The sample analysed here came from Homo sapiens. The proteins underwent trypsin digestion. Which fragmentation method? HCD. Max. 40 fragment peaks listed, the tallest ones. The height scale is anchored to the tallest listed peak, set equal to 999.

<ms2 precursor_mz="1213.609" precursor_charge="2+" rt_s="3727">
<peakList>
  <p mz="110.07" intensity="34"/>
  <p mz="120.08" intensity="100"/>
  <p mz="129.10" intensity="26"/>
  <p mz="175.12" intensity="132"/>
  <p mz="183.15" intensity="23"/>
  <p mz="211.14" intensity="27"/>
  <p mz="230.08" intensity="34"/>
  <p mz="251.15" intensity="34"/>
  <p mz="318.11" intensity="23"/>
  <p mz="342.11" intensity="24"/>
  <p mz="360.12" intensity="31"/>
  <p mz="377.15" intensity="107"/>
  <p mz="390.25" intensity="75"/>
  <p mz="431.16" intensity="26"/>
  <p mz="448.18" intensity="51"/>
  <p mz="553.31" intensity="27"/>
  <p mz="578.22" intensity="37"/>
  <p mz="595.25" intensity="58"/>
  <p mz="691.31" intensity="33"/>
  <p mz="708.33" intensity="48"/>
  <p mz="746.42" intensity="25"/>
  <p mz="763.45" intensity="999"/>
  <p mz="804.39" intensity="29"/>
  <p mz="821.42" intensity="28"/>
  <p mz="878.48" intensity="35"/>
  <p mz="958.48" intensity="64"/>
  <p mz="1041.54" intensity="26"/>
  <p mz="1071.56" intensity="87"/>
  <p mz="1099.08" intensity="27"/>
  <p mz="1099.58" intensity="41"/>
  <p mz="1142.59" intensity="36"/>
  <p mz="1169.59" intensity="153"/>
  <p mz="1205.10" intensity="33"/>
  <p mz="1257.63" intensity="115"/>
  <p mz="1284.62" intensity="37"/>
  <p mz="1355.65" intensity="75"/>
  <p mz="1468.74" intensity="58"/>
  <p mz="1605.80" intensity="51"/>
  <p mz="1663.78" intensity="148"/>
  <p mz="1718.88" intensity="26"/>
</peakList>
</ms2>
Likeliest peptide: NDFAFILHLADQYDPLYSKR (firm)
Calculated monoisotopic mass: 2425.2066 Da | Source protein: Volume-regulated anion channel subunit LRRC8B (LRRC8B, Q6P9F7) | Position in protein: 364-383 | Neutral mass: 2425.203 Da
Fragment matches: 110.07 (H immonium), 120.08 (F immonium), 175.12 (y1), 183.15 (int. PL-CO), 211.14 (int. PL), 230.08 (b2), 251.15 (int. LH), 360.12 (b3-NH3), 377.15 (b3), 390.25 (y3), 431.16 (b4-NH3), 448.18 (b4), 553.31 (y4), 578.22 (b5-NH3), 595.25 (b5), 691.31 (b6-NH3), 708.33 (b6), 746.42 (y6-NH3), 763.45 (y6), 804.39 (b7-NH3), 821.42 (b7), 878.48 (y7), 958.48 (b8), 1041.54 (y8), 1071.56 (b9), 1099.08 (y18^2), 1099.58 (y18^2+i), 1142.59 (b10), 1169.59 (y9), 1205.10 (precursor-NH3^2), 1257.63 (b11), 1284.62 (y10), 1355.65 (y11), 1468.74 (y12), 1605.80 (y13), 1663.78 (b14), 1718.88 (y14)